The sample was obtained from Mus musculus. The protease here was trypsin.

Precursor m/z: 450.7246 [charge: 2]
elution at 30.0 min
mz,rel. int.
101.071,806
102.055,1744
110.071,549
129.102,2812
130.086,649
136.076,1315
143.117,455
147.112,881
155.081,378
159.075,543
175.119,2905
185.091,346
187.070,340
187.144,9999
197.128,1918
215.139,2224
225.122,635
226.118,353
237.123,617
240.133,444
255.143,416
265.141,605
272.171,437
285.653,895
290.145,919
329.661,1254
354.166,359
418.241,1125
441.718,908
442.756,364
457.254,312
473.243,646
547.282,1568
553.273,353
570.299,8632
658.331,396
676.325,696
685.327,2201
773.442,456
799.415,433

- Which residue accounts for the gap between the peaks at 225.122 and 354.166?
  Spacing 129.044 -> glutamate (E), residue mass 129.043.

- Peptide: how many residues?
  Length: 7 residues.

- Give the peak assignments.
  y1+ +R (175.119), y2+ +D (290.145), y3+ +K (418.241), y4+ +E (547.282), y5+ +E (676.325), b2+ +[Gln->pyro-Glu]-QL (225.122), b3+ +E (354.166), y4-H2O++ (265.141), y5-H2O++ (329.661), a2+ (197.128), prec-H2O++ (441.718), immonium Q (101.071), immonium E (102.055)

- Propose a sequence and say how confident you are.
  #1 [Gln->pyro-Glu]-QLEEKDR | high, 99%